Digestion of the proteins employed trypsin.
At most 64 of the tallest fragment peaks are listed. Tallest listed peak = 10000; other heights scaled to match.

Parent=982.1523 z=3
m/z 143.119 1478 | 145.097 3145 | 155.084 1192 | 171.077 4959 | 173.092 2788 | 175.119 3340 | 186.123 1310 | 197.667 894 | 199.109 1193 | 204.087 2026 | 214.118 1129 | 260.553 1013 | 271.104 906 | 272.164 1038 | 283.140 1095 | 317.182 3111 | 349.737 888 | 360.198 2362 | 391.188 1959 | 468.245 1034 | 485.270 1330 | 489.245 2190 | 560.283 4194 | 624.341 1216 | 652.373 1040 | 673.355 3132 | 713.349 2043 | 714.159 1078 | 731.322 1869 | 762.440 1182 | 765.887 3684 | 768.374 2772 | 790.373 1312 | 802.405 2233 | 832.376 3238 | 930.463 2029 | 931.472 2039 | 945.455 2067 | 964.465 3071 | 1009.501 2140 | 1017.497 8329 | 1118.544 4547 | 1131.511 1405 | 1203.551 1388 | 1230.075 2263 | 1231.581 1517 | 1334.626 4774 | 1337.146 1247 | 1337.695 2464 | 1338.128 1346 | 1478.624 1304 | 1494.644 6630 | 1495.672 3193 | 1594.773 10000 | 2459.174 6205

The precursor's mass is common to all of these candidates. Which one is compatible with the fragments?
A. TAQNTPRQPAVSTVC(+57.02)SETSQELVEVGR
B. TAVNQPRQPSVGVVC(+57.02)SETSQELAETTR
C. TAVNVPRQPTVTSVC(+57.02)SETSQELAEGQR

Answer C: TAVNVPRQPTVTSVC(+57.02)SETSQELAEGQR.

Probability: 0.99
Peak annotations: 145.097 a2, 155.084 b2-H2O, 173.092 b2, 175.119 y1, 186.123 internal VN-CO, 199.109 internal PT, 214.118 internal VN, 272.164 b3, 360.198 y3, 468.245 b5-NH3, 485.270 b5, 489.245 y4, 560.283 y5, 624.341 b12-NH3(2+), 673.355 y6, 802.405 y7, 832.376 y15-NH3(2+), 930.463 y8, 931.472 y8 isotope, 964.465 b18(2+), 1017.497 y9, 1118.544 y10, 1334.626 y12, 1337.146 y24(2+), 1494.644 y13